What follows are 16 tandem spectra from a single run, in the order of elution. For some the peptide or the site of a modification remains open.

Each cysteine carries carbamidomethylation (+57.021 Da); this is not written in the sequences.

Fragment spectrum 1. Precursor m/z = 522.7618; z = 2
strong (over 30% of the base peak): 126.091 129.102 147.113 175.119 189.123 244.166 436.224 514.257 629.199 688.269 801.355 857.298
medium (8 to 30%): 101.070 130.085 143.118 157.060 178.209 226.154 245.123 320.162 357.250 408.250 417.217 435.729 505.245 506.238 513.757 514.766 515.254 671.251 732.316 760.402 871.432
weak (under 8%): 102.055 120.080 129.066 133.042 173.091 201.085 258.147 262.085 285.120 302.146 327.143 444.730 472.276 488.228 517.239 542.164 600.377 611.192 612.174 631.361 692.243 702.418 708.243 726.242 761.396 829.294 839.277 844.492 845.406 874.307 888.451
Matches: {"(ac)-NQCKDLPK": "90%"}
PTMs: acetylation on the N-terminus
Annotated peaks: 147.113 -> y1 +K, 244.166 -> y2 +P, 357.250 -> y3 +L, 472.276 -> y4 +D, 600.377 -> y5 +K, 760.402 -> y6 +C, 888.451 -> y7 +Q, 444.730 -> y7++, 157.060 -> b1 +(ac)-N, 285.120 -> b2 +Q, 688.269 -> b5 +CKD, 801.355 -> b6 +L, 129.102 -> y1-H2O, 130.085 -> y1-NH3, 226.154 -> y2-H2O, 871.432 -> y7-NH3, 435.729 -> y7-H2O++, 436.224 -> y7-NH3++, 671.251 -> b5-NH3, 129.066 -> a1, 513.757 -> parent-H2O++, 101.070 -> imm. Q, 133.042 -> imm. C(cam)

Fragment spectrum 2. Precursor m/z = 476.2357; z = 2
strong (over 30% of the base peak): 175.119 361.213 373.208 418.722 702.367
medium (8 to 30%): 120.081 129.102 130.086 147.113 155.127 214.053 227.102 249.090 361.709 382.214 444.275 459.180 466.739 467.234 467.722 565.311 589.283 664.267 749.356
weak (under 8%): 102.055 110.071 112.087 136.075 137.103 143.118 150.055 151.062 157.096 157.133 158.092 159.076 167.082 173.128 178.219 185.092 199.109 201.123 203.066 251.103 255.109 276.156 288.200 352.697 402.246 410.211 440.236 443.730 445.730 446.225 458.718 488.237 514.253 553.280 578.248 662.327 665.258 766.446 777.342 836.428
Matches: {"TM(ox)LTDPEK via the M+1 peak": "90%"}
PTMs: oxidation on M2
Annotated peaks: 147.113 -> y1 +K, 276.156 -> y2 +E, 373.208 -> y3 +P, 488.237 -> y4 +D, 589.283 -> y5 +T, 702.367 -> y6 +L, 249.090 -> b2 +TM(ox), 578.248 -> b5 +LTD, 129.102 -> y1-H2O, 130.086 -> y1-NH3, 185.092 -> b2-CH4SO, 514.253 -> b5-CH4SO, 443.730 -> parent-CH4SO++, 102.055 -> imm. E

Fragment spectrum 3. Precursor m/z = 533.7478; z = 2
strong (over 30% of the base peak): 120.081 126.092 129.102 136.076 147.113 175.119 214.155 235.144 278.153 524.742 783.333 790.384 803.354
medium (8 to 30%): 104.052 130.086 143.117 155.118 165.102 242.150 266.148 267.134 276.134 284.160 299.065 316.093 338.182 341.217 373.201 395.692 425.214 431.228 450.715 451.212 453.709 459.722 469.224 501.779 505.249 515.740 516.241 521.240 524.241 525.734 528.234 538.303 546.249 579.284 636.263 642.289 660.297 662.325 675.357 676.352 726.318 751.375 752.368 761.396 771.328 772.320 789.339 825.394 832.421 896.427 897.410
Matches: {"(+26)-EKFDNEMK": "85%"}
PTMs: an acetaldehyde adduct on the N-terminus
Annotated peaks: 147.113 -> y1 +K, 278.153 -> y2 +M, 521.240 -> y4 +NE, 636.263 -> y5 +D, 783.333 -> y6 +F, 284.160 -> b2 +(+26)-EK, 431.228 -> b3 +F, 546.249 -> b4 +D, 660.297 -> b5 +N, 789.339 -> b6 +E, 129.102 -> y1-H2O, 130.086 -> y1-NH3, 266.148 -> b2-H2O, 267.134 -> b2-NH3, 642.289 -> b5-H2O, 771.328 -> b6-H2O, 772.320 -> b6-NH3, 524.742 -> parent-H2O++, 104.052 -> imm. M, 120.081 -> imm. F

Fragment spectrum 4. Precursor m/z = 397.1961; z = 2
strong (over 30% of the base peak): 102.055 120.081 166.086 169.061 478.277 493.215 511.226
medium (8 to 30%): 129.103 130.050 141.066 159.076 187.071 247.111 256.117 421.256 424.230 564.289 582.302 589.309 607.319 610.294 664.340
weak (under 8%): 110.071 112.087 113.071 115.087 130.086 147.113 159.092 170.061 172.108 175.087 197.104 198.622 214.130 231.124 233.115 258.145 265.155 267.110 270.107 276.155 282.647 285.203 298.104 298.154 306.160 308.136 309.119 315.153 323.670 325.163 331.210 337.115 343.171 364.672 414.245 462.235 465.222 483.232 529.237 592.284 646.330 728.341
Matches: {"EGEGRVF": "99%"}
PTMs: none
Termini: one end was not made by the enzyme
Annotated peaks: 166.086 -> y1 +F, 265.155 -> y2 +V, 421.256 -> y3 +R, 478.277 -> y4 +G, 607.319 -> y5 +E, 664.340 -> y6 +G, 187.071 -> b2 +EG, 529.237 -> b5 +EGR, 589.309 -> y5-H2O, 646.330 -> y6-H2O, 323.670 -> y6-H2O++, 169.061 -> b2-H2O, 298.104 -> b3-H2O, 511.226 -> b5-H2O, 256.117 -> b5-H2O++, 610.294 -> b6-H2O, 102.055 -> a1, 159.076 -> a2, 214.130 -> int GR, 325.163 -> int EGR-H2O, 343.171 -> int EGR, 112.087 -> imm. R-NH3, 120.081 -> imm. F

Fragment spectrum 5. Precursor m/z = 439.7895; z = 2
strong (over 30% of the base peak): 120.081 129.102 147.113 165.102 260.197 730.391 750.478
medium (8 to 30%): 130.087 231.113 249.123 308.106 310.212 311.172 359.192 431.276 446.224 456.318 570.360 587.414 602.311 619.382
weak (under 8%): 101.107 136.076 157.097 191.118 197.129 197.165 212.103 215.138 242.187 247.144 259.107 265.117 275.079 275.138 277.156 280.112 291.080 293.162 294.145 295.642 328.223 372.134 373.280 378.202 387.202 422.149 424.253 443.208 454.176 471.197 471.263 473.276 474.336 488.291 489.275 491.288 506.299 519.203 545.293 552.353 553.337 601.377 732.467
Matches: {"KYLTILK": "98%"}
PTMs: none
Termini: one end was not made by the enzyme
Annotated peaks: 147.113 -> y1 +K, 260.197 -> y2 +L, 373.280 -> y3 +I, 587.414 -> y5 +LT, 750.478 -> y6 +Y, 506.299 -> b4, 619.382 -> b5 +I, 732.467 -> b6 +L, 129.102 -> y1-H2O, 130.087 -> y1-NH3, 242.187 -> y2-H2O, 456.318 -> y4-H2O, 275.138 -> b2-NH3, 488.291 -> b4-H2O, 489.275 -> b4-NH3, 601.377 -> b5-H2O, 101.107 -> a1, 431.276 -> parent-NH3++, 310.212 -> int LTI-H2O, 328.223 -> int LTI, 378.202 -> int YLT, 491.288 -> int YLTI, 136.076 -> imm. Y

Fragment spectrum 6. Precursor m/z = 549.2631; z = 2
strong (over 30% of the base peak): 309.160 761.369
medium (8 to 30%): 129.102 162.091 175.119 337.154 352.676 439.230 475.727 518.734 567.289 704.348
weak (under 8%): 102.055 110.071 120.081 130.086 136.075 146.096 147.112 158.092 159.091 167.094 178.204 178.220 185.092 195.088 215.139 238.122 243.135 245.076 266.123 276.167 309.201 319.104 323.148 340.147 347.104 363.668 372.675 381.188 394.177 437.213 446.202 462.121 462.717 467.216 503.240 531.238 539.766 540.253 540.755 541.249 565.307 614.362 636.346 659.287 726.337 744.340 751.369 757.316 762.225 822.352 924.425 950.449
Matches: {"(+26)-FYGHQYTR": "60%"}
Annotated peaks: 175.119 -> y1 +R, 276.167 -> y2 +T, 439.230 -> y3 +Y, 567.289 -> y4 +Q, 704.348 -> y5 +H, 352.676 -> y5++, 761.369 -> y6 +G, 381.188 -> y6++, 924.425 -> y7 +Y, 462.717 -> y7++, 337.154 -> b2 +(+26)-FY, 394.177 -> b3 +G, 531.238 -> b4 +H, 266.123 -> b4++, 659.287 -> b5 +Q, 822.352 -> b6 +Y, 158.092 -> y1-NH3, 744.340 -> y6-NH3, 372.675 -> y6-NH3++, 146.096 -> a1, 309.160 -> a2, 503.240 -> a4, 540.253 -> parent-H2O++, 540.755 -> parent-NH3++, 167.094 -> int GH-CO, 195.088 -> int GH, 323.148 -> int GHQ, 110.071 -> imm. H, 120.081 -> imm. F, 136.075 -> imm. Y

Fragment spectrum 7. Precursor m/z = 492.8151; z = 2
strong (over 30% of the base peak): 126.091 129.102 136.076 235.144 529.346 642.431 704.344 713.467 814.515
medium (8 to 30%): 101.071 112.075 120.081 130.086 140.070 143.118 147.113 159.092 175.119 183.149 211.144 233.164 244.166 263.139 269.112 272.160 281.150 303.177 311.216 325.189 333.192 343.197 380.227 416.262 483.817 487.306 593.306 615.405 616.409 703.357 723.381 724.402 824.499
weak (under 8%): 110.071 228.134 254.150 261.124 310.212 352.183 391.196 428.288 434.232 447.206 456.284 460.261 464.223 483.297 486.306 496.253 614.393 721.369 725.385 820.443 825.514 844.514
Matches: {"(ac)-KTAILIQR": "85%"}
PTMs: acetylation on the N-terminus
Annotated peaks: 175.119 -> y1 +R, 303.177 -> y2 +Q, 416.262 -> y3 +I, 529.346 -> y4 +L, 642.431 -> y5 +I, 713.467 -> y6 +A, 814.515 -> y7 +T, 272.160 -> b2 +(ac)-KT, 343.197 -> b3 +A, 456.284 -> b4 +I, 254.150 -> b2-H2O, 325.189 -> b3-H2O, 143.118 -> a1, 244.166 -> a2, 428.288 -> a4, 101.071 -> imm. Q

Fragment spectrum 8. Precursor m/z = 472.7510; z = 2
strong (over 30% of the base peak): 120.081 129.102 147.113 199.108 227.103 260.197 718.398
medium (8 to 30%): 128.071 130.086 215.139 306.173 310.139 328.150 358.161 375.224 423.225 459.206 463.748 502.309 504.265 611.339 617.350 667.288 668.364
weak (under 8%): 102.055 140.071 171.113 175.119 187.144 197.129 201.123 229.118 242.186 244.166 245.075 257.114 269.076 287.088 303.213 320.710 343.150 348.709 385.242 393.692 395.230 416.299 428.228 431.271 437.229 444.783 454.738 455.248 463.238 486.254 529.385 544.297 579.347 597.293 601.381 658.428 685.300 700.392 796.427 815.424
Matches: {"(+26)-AETLEDLK": "80%"}
Annotated peaks: 147.113 -> y1 +K, 260.197 -> y2 +L, 375.224 -> y3 +D, 504.265 -> y4 +E, 617.350 -> y5 +L, 718.398 -> y6 +T, 227.103 -> b2 +(+26)-AE, 328.150 -> b3 +T, 685.300 -> b6 +LED, 129.102 -> y1-H2O, 130.086 -> y1-NH3, 242.186 -> y2-H2O, 486.254 -> y4-H2O, 700.392 -> y6-H2O, 310.139 -> b3-H2O, 423.225 -> b4-H2O, 667.288 -> b6-H2O, 199.108 -> a2, 463.748 -> parent-H2O++, 187.144 -> int TL-CO, 197.129 -> int TL-H2O, 201.123 -> int DL-CO, 215.139 -> int TL, 229.118 -> int DL, 245.075 -> int ED, 358.161 -> int LED, 459.206 -> int TLED, 102.055 -> imm. E

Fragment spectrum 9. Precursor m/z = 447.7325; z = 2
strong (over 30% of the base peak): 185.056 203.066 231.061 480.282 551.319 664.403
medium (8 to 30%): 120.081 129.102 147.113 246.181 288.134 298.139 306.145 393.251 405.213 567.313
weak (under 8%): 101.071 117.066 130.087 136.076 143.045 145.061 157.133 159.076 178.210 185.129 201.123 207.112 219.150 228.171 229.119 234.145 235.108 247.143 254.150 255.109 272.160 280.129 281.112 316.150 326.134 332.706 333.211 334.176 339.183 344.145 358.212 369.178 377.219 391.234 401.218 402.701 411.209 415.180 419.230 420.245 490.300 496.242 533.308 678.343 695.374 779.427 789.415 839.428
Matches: {"DDIASFVK": "99%"}
PTMs: none
Annotated peaks: 147.113 -> y1 +K, 246.181 -> y2 +V, 393.251 -> y3 +F, 480.282 -> y4 +S, 551.319 -> y5 +A, 664.403 -> y6 +I, 332.706 -> y6++, 779.427 -> y7 +D, 231.061 -> b2 +DD, 344.145 -> b3 +I, 415.180 -> b4 +A, 129.102 -> y1-H2O, 130.087 -> y1-NH3, 228.171 -> y2-H2O, 533.308 -> y5-H2O, 326.134 -> b3-H2O, 203.066 -> a2, 316.150 -> a3, 157.133 -> int IA-CO, 159.076 -> int AS, 185.129 -> int IA, 201.123 -> int DI-CO, 207.112 -> int SF-CO, 219.150 -> int FV-CO, 229.119 -> int DI, 235.108 -> int SF, 247.143 -> int FV, 254.150 -> int IAS-H2O, 272.160 -> int IAS, 288.134 -> int ASF-H2O, 306.145 -> int ASF, 334.176 -> int SFV, 405.213 -> int ASFV, 419.230 -> int IASF, 120.081 -> imm. F

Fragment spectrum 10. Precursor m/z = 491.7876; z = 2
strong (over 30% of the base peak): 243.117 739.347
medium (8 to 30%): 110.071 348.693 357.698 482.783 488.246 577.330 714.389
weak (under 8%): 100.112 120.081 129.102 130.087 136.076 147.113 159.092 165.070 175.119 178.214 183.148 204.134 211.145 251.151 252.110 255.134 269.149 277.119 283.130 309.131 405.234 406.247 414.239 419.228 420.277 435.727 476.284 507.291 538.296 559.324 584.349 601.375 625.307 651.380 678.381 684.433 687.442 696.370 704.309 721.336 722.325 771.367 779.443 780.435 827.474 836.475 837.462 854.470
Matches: {"(ac)-LLHTTLSR": "85%"}
PTMs: acetylation on the N-terminus
Annotated peaks: 175.119 -> y1 +R, 476.284 -> y4 +TLS, 577.330 -> y5 +T, 714.389 -> y6 +H, 357.698 -> y6++, 827.474 -> y7 +L, 414.239 -> y7++, 406.247 -> b3 +(ac)-LLH, 507.291 -> b4 +T, 559.324 -> y5-H2O, 348.693 -> y6-H2O++, 405.234 -> y7-H2O++, 482.783 -> parent-H2O++, 110.071 -> imm. H

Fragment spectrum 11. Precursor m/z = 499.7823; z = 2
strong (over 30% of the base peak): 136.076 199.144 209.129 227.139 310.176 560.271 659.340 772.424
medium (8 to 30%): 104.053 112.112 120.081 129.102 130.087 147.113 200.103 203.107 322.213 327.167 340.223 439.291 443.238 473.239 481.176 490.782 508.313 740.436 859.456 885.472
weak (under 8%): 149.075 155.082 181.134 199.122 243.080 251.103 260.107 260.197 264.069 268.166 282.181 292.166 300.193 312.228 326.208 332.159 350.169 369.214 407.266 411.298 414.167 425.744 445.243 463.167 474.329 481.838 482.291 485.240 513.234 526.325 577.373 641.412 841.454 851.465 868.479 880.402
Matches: {"(+26)-LSIVSYYK": "85%"}
PTMs: an acetaldehyde adduct on the N-terminus
Annotated peaks: 147.113 -> y1 +K, 310.176 -> y2 +Y, 473.239 -> y3 +Y, 560.271 -> y4 +S, 659.340 -> y5 +V, 772.424 -> y6 +I, 859.456 -> y7 +S, 227.139 -> b2 +(+26)-LS, 340.223 -> b3 +I, 439.291 -> b4 +V, 526.325 -> b5 +S, 129.102 -> y1-H2O, 130.087 -> y1-NH3, 292.166 -> y2-H2O, 209.129 -> b2-H2O, 322.213 -> b3-H2O, 508.313 -> b5-H2O, 112.112 -> a1, 199.144 -> a2, 312.228 -> a3, 411.298 -> a4, 251.103 -> int SY, 282.181 -> int SIV-H2O, 300.193 -> int SIV, 332.159 -> int VSY-H2O, 350.169 -> int VSY, 414.167 -> int SYY, 513.234 -> int VSYY, 136.076 -> imm. Y

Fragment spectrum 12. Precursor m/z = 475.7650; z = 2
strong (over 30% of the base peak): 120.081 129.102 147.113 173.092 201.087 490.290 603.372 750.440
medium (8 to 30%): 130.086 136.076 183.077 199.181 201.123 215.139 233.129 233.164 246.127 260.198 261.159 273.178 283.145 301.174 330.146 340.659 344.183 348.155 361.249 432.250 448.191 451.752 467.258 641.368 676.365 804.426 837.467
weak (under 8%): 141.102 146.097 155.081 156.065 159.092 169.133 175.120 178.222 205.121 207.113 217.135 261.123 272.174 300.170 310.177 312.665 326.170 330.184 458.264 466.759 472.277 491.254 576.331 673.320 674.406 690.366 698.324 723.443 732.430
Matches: {"(+26)-SSFLETLK": "85%"}
PTMs: an acetaldehyde adduct on the N-terminus
Annotated peaks: 147.113 -> y1 +K, 260.198 -> y2 +L, 361.249 -> y3 +T, 490.290 -> y4 +E, 603.372 -> y5 +L, 750.440 -> y6 +F, 837.467 -> y7 +S, 201.087 -> b2 +(+26)-SS, 348.155 -> b3 +F, 804.426 -> b7, 129.102 -> y1-H2O, 130.086 -> y1-NH3, 472.277 -> y4-H2O, 732.430 -> y6-H2O, 183.077 -> b2-H2O, 330.146 -> b3-H2O, 673.320 -> b6-H2O, 173.092 -> a2, 466.759 -> parent-H2O++, 467.258 -> parent-NH3++, 215.139 -> int TL, 233.164 -> int FL-CO, 261.159 -> int FL, 326.170 -> int LET-H2O, 344.183 -> int LET, 491.254 -> int FLET, 120.081 -> imm. F

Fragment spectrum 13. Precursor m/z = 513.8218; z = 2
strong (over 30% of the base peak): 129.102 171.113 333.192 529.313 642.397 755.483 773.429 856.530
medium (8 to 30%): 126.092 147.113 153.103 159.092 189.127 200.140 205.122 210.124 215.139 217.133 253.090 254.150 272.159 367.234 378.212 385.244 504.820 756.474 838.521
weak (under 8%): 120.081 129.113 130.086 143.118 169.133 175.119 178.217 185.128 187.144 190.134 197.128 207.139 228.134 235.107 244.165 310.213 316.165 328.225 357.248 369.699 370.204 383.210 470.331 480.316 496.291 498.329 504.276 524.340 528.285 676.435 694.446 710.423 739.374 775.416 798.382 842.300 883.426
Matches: {"(ac)-KTLLPVWK": "90%"}
PTMs: acetylation on the N-terminus
Annotated peaks: 147.113 -> y1 +K, 333.192 -> y2 +W, 529.313 -> y4 +PV, 642.397 -> y5 +L, 755.483 -> y6 +L, 856.530 -> y7 +T, 171.113 -> b1 +(ac)-K, 272.159 -> b2 +T, 385.244 -> b3 +L, 498.329 -> b4 +L, 694.446 -> b6 +PV, 129.102 -> y1-H2O, 130.086 -> y1-NH3, 316.165 -> y2-NH3, 838.521 -> y7-H2O, 254.150 -> b2-H2O, 367.234 -> b3-H2O, 480.316 -> b4-H2O, 676.435 -> b6-H2O, 143.118 -> a1, 244.165 -> a2, 357.248 -> a3, 470.331 -> a4, 504.820 -> parent-H2O++, 169.133 -> int PV-CO, 187.144 -> int TL-CO, 197.128 -> int PV, 215.139 -> int TL, 310.213 -> int LPV, 328.225 -> int TLL, 383.210 -> int PVW, 496.291 -> int LPVW, 159.092 -> imm. W

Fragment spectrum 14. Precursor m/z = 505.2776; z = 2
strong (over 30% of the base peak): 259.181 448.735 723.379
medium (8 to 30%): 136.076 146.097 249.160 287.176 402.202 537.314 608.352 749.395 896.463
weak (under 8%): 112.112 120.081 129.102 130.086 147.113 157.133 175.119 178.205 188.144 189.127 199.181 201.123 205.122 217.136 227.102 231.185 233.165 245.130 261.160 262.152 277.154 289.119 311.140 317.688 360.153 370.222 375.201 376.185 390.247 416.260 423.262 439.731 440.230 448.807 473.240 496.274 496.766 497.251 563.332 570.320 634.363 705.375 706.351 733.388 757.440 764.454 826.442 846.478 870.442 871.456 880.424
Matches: unidentified

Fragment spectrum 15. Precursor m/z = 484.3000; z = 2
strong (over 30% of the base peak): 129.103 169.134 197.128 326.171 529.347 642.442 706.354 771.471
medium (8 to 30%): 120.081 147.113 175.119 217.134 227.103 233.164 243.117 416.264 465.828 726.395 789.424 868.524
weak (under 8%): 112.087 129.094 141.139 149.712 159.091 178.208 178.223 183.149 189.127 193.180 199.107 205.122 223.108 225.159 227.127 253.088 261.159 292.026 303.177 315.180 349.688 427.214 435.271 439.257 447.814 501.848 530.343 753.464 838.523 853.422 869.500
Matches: {"(+26)-VAELLLQR": "40%"}
Annotated peaks: 175.119 -> y1 +R, 303.177 -> y2 +Q, 416.264 -> y3 +L, 529.347 -> y4 +L, 771.471 -> y6 +EL, 197.128 -> b2 +(+26)-VA, 326.171 -> b3 +E, 439.257 -> b4 +L, 753.464 -> y6-H2O, 169.134 -> a2, 112.087 -> imm. R-NH3

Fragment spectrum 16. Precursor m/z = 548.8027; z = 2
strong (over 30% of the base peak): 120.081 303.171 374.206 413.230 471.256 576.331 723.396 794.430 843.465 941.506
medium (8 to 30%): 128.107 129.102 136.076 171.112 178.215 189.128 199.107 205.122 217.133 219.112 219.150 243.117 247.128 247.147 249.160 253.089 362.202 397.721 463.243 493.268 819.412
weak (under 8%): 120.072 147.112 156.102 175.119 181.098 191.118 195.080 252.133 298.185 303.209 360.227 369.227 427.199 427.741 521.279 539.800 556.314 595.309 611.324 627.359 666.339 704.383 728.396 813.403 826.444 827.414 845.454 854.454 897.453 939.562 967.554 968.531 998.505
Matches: {"(ac)-IFAFICRK": "85%"}
PTMs: acetylation on the N-terminus
Annotated peaks: 147.112 -> y1 +K, 303.209 -> y2 +R, 463.243 -> y3 +C, 576.331 -> y4 +I, 723.396 -> y5 +F, 362.202 -> y5++, 794.430 -> y6 +A, 397.721 -> y6++, 941.506 -> y7 +F, 471.256 -> y7++, 156.102 -> b1 +(ac)-I, 303.171 -> b2 +F, 374.206 -> b3 +A, 521.279 -> b4 +F, 129.102 -> y1-H2O, 128.107 -> a1, 539.800 -> parent-H2O++, 191.118 -> int FA-CO, 219.112 -> int FA, 120.081 -> imm. F

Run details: Synthetic tryptic peptide pools, 1 h LC gradient, Orbitrap Fusion Lumos, DDA with HCD, ion trap CID, ETD fragmentation methods. Recorded for this sample: run type: standard; material: synthetic tryptic peptide pool. Fragmentation by HCD. No biological sample was used; the peptides were synthesised.